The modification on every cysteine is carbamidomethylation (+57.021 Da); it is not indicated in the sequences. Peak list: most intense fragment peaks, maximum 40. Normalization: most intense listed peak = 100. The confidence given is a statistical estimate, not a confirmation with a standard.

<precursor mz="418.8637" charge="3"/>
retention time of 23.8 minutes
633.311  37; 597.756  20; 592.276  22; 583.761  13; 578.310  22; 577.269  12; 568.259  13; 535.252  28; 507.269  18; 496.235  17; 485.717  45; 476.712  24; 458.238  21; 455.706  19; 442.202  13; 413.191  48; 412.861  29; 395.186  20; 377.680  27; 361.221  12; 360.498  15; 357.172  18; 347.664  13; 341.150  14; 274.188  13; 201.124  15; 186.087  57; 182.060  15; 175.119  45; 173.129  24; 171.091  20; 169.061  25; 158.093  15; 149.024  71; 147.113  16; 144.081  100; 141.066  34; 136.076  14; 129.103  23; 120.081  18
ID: ANVSEAVANSVR and a calcium ion in place of two protons (+37.947 Da), position not fixed by the fragments
Estimated probability: 90%
Competing matches: none in contention
Observed mass: 1253.569 Da
Peaks accounted for:
633.311  37 (unassigned); 597.756  20 (unassigned); 592.276  22 (y11++); 583.761  13 (y11-NH3++); 578.310  22 (unassigned); 577.269  12 (unassigned); 568.259  13 (unassigned); 535.252  28 (y10++); 507.269  18 (unassigned); 496.235  17 (unassigned); 485.717  45 (y9++); 476.712  24 (y9-H2O++); 458.238  21 (y4-NH3); 455.706  19 (unassigned); 442.202  13 (y8++); 413.191  48 (prec-NH3+++); 412.861  29 (prec-H2O+++); 395.186  20 (y11+++); 377.680  27 (unassigned); 361.221  12 (y3); 360.498  15 (unassigned); 357.172  18 (y10+++); 347.664  13 (unassigned); 341.150  14 (unassigned); 274.188  13 (y2); 201.124  15 (unassigned); 186.087  57 (b2); 182.060  15 (unassigned); 175.119  45 (y1); 173.129  24 (unassigned); 171.091  20 (unassigned); 169.061  25 (b2-NH3); 158.093  15 (a2); 149.024  71 (unassigned); 147.113  16 (unassigned); 144.081  100 (unassigned); 141.066  34 (unassigned); 136.076  14 (unassigned); 129.103  23 (unassigned); 120.081  18 (unassigned)

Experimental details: The sample comes from Salmo salar. Digestion was done with trypsin. Tandem mass spectra were obtained on Q Exactive by means of HCD fragmentation.